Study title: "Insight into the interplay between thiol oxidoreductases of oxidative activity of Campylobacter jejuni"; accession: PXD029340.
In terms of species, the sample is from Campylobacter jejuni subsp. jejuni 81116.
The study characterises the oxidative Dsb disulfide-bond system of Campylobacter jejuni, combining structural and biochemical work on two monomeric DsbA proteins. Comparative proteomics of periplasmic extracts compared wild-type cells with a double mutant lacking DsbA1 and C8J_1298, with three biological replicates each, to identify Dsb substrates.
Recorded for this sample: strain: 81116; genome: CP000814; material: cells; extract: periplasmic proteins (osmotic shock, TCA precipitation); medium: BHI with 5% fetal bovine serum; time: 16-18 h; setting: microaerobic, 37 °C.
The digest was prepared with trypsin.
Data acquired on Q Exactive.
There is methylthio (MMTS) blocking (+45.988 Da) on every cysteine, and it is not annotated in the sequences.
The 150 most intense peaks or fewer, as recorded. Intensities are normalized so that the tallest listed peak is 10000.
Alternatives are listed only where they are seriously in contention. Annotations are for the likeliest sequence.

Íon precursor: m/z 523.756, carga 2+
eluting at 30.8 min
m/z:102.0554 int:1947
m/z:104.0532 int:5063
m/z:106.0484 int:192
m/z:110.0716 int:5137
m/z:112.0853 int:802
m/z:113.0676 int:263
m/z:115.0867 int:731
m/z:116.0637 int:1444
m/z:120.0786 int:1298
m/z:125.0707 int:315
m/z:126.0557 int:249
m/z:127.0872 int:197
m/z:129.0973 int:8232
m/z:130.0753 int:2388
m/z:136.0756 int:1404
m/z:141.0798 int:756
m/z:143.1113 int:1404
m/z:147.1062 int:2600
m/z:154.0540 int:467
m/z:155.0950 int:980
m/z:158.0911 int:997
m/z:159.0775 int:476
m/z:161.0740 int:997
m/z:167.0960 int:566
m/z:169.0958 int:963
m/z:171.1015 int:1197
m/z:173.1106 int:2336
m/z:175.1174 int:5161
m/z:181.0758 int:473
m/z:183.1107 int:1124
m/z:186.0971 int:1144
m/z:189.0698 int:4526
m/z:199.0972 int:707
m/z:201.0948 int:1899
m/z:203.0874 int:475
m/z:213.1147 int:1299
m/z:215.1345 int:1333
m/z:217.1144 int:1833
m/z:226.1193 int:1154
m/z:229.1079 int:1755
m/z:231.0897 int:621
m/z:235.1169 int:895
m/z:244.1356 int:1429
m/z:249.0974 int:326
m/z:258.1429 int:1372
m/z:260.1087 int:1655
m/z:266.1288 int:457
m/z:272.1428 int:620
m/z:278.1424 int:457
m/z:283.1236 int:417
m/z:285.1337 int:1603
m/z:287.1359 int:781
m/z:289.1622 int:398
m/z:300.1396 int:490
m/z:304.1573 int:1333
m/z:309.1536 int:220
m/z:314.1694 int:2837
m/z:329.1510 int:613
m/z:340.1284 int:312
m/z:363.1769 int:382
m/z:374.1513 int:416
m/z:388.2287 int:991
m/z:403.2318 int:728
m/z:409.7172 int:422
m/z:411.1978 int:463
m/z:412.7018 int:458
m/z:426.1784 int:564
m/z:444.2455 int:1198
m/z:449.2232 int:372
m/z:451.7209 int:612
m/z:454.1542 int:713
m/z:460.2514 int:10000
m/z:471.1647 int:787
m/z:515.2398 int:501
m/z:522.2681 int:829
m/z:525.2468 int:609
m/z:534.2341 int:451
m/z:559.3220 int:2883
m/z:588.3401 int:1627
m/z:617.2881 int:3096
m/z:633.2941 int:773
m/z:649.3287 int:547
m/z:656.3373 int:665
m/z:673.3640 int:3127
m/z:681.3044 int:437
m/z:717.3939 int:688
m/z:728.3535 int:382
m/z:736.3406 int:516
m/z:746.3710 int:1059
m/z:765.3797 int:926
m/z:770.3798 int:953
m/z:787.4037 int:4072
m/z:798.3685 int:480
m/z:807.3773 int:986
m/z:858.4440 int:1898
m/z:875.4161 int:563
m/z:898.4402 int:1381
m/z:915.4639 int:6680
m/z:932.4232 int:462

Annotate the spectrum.
y1 +R 175.1174, y2 +E 304.1573, y3 +V 403.2318, y4 +G 460.2514, y5 +V 559.3220, y6 +N 673.3640, y7 +N 787.4037, y8 +A 858.4440, y9 +G 915.4639, b2 +MG 189.0698, b3 +A 260.1087, b4 +N 374.1513, y1-NH3 158.0911, y2-NH3 287.1359, y6-NH3 656.3373, y7-NH3 770.3798, y9-NH3 898.4402, y9-H2O²⁺ 449.2232, b5-NH3 471.1647, a2 161.0740, precursor-NH3²⁺ 515.2398, imm E 102.0554, imm M 104.0532

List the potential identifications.
MGANNVGVER (secure)

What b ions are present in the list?
b2, b3 and b4.

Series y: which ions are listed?
y1, y2, y3, y4, y5, y6, y7, y8 and y9.

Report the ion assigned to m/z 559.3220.
The ion y5 accounts for m/z 559.3220: the last 5 residues (VGVER), charge 1+.

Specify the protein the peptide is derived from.
Large ribosomal subunit protein bL19 (rplS, A8FLE3), residues 66 to 75.